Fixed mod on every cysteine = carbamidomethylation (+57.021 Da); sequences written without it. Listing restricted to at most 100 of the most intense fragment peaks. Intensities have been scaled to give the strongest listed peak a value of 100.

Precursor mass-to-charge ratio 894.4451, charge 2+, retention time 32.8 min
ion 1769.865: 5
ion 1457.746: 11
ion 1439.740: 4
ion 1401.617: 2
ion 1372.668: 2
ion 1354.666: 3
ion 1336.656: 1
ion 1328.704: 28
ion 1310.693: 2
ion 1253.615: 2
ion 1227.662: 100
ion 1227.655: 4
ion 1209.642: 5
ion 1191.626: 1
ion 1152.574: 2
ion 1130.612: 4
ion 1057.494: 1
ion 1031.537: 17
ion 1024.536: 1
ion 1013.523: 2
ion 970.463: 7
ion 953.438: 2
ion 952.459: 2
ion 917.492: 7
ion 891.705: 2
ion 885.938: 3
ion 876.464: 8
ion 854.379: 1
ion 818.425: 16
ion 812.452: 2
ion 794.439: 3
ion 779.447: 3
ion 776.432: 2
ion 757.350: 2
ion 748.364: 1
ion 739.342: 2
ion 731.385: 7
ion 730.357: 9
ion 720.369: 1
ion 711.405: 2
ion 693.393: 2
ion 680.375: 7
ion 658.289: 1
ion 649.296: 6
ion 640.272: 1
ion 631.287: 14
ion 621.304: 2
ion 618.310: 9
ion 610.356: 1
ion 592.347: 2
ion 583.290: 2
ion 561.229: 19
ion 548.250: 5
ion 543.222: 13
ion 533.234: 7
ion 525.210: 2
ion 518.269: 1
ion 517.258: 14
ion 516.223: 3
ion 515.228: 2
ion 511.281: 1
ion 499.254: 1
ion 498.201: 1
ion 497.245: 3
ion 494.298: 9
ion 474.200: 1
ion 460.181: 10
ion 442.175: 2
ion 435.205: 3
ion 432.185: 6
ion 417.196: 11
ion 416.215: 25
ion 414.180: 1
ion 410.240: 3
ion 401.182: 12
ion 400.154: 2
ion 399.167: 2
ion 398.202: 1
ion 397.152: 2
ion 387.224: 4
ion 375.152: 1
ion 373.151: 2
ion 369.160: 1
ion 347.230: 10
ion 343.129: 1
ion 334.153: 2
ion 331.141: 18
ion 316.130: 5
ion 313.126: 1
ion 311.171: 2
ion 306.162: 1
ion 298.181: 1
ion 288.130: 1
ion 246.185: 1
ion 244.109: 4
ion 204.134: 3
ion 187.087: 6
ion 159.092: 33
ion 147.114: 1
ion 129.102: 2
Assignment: SGWETPVNVSLTTPDGK
P(correct): 0.99
Chemical formula: C78H122N20O28
Backbone bonds with an ion: 13 of 16
Protein's organism: Cucumis melo
Measured neutral mass: 1786.876 Da
Assignments: 129.10 [y(1)-H2O]; 147.11 [y(1)]; 159.09 [imm(W)]; 204.13 [y(2)]; 244.11 [int(GW)]; 311.17 [int(PVN)]; 313.13 [b(3)-H2O]; 316.13 [int(WE)]; 331.14 [b(3)]; 373.15 [int(GWE)]; 398.20 [y(4)-H2O]; 410.24 [int(PVNV)]; 416.22 [y(4)]; 432.19 [a(4)]; 442.18 [b(4)-H2O]; 460.18 [b(4)]; 474.20 [int(GWET)]; 499.25 [y(5)-H2O]; 517.26 [y(5)]; 533.23 [a(5)]; 543.22 [b(5)-H2O]; 561.23 [b(5)]; 610.36 [int(PVNVSL)]; 618.31 [y(6)]; 640.27 [b(6)-H2O]; 658.29 [b(6)]; 720.37 [y(14)-H2O²⁺]; 731.39 [y(7)]; 739.34 [b(7)-H2O]; 757.35 [b(7)]; 818.43 [y(8)]; 885.94 [precursor-NH3²⁺]; 917.49 [y(9)]; 952.46 [b(9)-H2O]; 953.44 [b(9)-NH3]; 970.46 [b(9)]; 1013.52 [y(10)-H2O]; 1031.54 [y(10)]; 1057.49 [b(10)]; 1130.61 [y(11)]; 1152.57 [b(11)-H2O]; 1209.64 [y(12)-H2O]; 1227.66 [y(12)]; 1253.62 [b(12)-H2O]; 1310.69 [y(13)-H2O]; 1328.70 [y(13)]; 1354.67 [b(13)-H2O]; 1372.67 [b(13)]; 1439.74 [y(14)-H2O]; 1457.75 [y(14)]

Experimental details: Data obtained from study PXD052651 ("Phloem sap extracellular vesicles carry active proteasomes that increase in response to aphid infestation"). Sampled organism(s): Cucumis melo var. momordica. Conditions of this sample: material: phloem sap extracellular vesicles. The protease used was trypsin. Acquisition instrument: TripleTOF 5600.